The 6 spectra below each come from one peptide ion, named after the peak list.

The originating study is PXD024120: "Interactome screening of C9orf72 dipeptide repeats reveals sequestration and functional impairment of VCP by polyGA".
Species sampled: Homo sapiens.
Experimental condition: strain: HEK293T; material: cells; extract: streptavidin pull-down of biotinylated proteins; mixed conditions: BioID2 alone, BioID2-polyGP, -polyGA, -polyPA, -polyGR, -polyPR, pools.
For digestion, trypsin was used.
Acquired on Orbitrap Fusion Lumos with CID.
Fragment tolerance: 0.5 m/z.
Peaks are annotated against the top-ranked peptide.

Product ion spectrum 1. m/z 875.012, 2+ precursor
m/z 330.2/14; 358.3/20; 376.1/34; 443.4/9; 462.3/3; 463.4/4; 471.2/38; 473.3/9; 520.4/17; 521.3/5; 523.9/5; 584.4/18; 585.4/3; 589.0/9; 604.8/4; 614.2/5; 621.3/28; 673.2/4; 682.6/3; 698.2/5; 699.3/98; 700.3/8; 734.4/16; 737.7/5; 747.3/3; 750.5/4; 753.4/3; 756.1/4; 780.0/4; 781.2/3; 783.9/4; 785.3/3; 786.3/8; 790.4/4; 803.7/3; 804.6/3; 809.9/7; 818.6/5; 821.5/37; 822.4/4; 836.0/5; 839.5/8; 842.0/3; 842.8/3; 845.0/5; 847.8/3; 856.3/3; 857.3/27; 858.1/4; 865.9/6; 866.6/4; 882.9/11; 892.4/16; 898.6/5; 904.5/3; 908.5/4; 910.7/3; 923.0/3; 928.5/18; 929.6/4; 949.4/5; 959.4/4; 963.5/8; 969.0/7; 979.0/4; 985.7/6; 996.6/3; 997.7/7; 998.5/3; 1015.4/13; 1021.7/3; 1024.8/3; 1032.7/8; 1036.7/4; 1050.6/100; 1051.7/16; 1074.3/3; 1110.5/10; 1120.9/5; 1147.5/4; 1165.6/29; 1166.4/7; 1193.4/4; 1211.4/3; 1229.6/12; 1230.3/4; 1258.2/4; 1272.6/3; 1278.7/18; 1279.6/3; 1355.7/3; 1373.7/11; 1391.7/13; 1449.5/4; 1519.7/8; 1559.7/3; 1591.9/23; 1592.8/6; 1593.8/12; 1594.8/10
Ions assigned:
1050.6  y9
699.3  b4
471.2  b2
821.5  y6
376.1  y1
1165.6  y10
621.3  y4
358.3  b1
584.4  b3
928.5  b7
1278.7  y11
520.4  y3
892.4  y7
1051.7  y9 M+1
734.4  y5
330.2  a1
1391.7  y12
1015.4  b8
1229.6  b10
1373.7  b12 or y12-H2O
1110.5  b9-H2O
443.4  a2
473.3  y8-H2O^2
786.3  b5
963.5  y8
700.3  b4 M+1
839.5  b6-H2O
1166.4  y10 M+1
521.3  y3 M+1
822.4  y6 M+1
929.6  b7 M+1
1147.5  y10-H2O
1355.7  b12-H2O
585.4  b3 M+1
1279.6  y11 M+1
Candidate: (+229.16)-QILDSAASLTGSK(+229.16) - confident, 99%
PTMs: a TMT 6/10/11-plex tag on the N-terminus and a TMT 6/10/11-plex tag on K13

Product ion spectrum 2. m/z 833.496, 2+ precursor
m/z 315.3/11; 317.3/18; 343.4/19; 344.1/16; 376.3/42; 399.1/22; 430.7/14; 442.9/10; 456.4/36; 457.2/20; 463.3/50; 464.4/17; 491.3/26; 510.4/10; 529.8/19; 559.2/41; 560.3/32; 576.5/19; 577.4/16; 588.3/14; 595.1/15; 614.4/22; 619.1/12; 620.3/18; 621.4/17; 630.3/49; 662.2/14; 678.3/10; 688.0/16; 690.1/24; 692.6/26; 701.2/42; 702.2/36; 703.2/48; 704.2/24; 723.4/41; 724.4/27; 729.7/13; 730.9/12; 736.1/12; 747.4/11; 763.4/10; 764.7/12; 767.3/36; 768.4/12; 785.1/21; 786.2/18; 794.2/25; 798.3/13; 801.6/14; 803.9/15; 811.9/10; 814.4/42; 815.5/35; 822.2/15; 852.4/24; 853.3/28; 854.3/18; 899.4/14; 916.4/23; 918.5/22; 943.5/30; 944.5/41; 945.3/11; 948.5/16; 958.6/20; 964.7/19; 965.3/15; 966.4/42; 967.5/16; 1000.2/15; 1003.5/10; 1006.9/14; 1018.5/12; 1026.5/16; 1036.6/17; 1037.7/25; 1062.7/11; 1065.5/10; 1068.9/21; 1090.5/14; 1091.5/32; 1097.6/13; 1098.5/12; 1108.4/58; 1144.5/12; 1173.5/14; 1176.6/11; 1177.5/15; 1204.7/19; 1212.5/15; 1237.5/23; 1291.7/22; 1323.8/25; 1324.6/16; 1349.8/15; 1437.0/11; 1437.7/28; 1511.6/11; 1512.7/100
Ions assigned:
463.3  y2
630.3  b4
814.4  b6
701.2  b5
376.3  y1
559.2  b3
723.4  y4
943.5  b7
852.4  y5
576.5  y3
317.3  b1
1036.6  y7
464.4  y2 M+1
1349.8  y10
965.3  y6
1090.5  b8
Candidate: (+229.16)-SIEAAIEFISK(+229.16) - confident, 99%
PTMs: a TMT 6/10/11-plex tag on the N-terminus and a TMT 6/10/11-plex tag on K11

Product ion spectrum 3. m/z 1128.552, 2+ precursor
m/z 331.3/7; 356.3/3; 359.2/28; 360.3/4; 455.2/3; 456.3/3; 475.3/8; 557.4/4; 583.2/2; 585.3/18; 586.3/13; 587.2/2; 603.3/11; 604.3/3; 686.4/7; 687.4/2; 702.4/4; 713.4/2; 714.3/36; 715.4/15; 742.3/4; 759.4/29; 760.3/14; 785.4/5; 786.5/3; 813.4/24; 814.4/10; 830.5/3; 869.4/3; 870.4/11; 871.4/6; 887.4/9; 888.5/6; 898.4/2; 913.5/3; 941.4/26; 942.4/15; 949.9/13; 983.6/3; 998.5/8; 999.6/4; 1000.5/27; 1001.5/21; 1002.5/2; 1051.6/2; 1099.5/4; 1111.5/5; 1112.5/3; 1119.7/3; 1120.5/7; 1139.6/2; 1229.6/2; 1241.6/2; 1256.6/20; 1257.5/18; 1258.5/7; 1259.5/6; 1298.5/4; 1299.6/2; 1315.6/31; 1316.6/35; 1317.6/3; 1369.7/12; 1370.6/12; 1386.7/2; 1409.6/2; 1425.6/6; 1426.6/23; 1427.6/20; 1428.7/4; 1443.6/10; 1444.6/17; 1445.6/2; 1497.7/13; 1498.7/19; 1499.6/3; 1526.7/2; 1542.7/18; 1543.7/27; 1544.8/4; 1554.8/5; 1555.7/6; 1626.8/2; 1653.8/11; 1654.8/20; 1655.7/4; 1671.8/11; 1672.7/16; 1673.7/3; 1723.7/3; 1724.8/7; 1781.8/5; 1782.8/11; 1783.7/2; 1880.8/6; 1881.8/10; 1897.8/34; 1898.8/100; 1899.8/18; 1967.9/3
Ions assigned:
1897.8  y16
759.4  b5
359.2  b1
585.3  y5-H2O
760.3  b5 M+1
1497.7  y12
949.9  y16^2
603.3  y5
1653.8  b12
870.4  y7-H2O
1782.8  b13
331.3  a1
1880.8  y16-NH3
1554.8  b11
1781.8  y15-NH3
360.3  b1 M+1
702.4  y6
1119.7  prec-H2O^2
604.3  y5 M+1
1967.9  b15
1783.7  b13 M+1
1139.6  y9-NH3
Candidate: (+229.16)-EVDDALVEMHWVEGQNR - fairly confident, 85%
PTMs: a TMT 6/10/11-plex tag on the N-terminus

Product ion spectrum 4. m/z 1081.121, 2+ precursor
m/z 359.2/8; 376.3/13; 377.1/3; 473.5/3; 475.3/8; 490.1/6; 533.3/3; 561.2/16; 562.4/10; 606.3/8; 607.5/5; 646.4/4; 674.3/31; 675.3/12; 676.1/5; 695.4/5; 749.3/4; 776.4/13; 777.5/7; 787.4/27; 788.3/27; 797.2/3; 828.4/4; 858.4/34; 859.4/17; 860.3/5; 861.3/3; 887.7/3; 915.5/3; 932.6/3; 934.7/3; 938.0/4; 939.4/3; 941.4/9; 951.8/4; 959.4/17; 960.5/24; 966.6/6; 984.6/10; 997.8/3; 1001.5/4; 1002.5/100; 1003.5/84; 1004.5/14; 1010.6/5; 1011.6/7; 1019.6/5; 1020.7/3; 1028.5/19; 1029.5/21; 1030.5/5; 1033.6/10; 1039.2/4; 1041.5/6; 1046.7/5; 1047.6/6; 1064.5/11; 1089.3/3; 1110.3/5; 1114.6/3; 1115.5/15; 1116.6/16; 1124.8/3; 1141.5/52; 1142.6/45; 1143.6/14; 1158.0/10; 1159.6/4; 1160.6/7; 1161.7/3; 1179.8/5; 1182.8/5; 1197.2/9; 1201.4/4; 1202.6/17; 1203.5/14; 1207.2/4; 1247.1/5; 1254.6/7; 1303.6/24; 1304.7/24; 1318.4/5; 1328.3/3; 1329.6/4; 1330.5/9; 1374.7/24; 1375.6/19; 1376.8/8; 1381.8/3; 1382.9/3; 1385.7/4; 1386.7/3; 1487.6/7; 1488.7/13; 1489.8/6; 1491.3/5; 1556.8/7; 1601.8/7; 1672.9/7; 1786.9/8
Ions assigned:
1002.5  y7
1141.5  b9-H2O
1142.6  b9-H2O M+1
858.4  b6
674.3  b4
787.4  b5
1303.6  y10
1304.7  y10 M+1
1374.7  y11
1375.6  y11 M+1
1028.5  b8-H2O
959.4  b7
1202.6  y9
859.4  b6 M+1
561.2  b3
1115.5  y8
1203.5  y9 M+1
376.3  y1
776.4  y5
675.3  b4 M+1
941.4  b7-H2O
359.2  b1
606.3  y3
475.3  y2
777.5  y5 M+1
490.1  b2
646.4  a4
1385.7  b11
1159.6  b9
377.1  y1 M+1
533.3  a3
1386.7  b11 M+1
Candidate: (+229.16)-EMALLATSLPEGIMVK(+229.16) - confident, 99%
PTMs: a TMT 6/10/11-plex tag on the N-terminus and a TMT 6/10/11-plex tag on K16

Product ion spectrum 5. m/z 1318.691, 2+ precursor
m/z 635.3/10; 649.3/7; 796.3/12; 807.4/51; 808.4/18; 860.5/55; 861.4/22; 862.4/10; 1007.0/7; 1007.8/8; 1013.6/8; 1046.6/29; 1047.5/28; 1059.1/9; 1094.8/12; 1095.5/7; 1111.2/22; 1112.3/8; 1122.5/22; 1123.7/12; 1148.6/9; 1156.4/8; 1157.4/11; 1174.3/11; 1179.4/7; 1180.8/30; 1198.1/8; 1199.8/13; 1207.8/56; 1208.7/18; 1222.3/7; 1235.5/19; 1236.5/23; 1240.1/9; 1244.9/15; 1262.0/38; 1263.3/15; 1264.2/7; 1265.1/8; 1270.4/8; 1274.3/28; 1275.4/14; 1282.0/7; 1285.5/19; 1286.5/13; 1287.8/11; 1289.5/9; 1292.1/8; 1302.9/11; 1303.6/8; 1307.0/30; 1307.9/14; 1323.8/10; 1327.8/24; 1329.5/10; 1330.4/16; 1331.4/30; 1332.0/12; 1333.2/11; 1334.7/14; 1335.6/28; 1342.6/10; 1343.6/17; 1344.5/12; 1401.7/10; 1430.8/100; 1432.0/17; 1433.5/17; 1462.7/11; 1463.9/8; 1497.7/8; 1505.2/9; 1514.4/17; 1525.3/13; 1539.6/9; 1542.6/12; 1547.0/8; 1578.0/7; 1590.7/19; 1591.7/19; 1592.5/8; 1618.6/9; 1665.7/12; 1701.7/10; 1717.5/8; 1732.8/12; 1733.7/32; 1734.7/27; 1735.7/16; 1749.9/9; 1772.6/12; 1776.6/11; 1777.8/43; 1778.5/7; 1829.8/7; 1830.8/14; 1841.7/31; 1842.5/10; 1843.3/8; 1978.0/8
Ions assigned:
860.5  y5
807.4  b5
1046.6  y6
1122.5  b8
861.4  y5 M+1
1591.7  b12 M+1
1235.5  b9
1590.7  b12
808.4  b5 M+1
1334.7  b10
1462.7  b11
635.3  y3
1401.7  y9
1463.9  b11 M+1
1829.8  y13
Candidate: (+229.16)-ITFTDEGELVQQWPQMQK(+229.16) - fairly confident, 90%
PTMs: a TMT 6/10/11-plex tag on the N-terminus and a TMT 6/10/11-plex tag on K18

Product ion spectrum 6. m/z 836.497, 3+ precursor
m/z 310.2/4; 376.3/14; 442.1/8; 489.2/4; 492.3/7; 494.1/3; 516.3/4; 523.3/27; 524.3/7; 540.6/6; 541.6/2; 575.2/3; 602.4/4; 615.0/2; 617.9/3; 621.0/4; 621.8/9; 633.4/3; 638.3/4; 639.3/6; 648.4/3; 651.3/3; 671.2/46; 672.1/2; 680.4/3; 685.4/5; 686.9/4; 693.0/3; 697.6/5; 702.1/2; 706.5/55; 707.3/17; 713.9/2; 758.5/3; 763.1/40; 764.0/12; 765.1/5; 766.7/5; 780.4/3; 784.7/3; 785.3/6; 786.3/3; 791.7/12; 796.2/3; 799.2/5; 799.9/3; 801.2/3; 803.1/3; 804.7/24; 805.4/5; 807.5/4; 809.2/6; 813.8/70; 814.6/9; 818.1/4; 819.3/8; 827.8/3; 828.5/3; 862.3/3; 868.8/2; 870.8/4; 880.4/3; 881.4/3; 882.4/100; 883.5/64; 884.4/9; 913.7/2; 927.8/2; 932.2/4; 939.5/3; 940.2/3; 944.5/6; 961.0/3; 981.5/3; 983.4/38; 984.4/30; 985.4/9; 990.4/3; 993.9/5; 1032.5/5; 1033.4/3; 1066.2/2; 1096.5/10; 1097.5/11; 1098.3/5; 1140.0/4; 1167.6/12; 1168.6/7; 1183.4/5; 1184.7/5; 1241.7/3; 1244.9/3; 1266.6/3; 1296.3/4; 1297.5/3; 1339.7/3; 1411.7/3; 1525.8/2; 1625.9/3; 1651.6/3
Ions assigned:
882.4  y5
813.8  b11^2
883.5  y5 M+1
706.5  b9^2
671.2  b8^2
763.1  b10^2
983.4  y6
984.4  y6 M+1
523.3  y2
804.7  b11-H2O^2
376.3  y1
1167.6  y8
1096.5  y7
621.8  b7^2
524.3  y2 M+1
1168.6  y8 M+1
944.5  b4
785.3  y4
685.4  b2-NH3
638.3  y3
1625.9  b11
1241.7  b7
786.3  y4 M+1
1411.7  b9
1266.6  y9
Candidate: (+229.16)-DK(+229.16)EISPLVAITPFDFK(+229.16) - confident, 99%
PTMs: a TMT 6/10/11-plex tag on the N-terminus, a TMT 6/10/11-plex tag on K2 and a TMT 6/10/11-plex tag on K16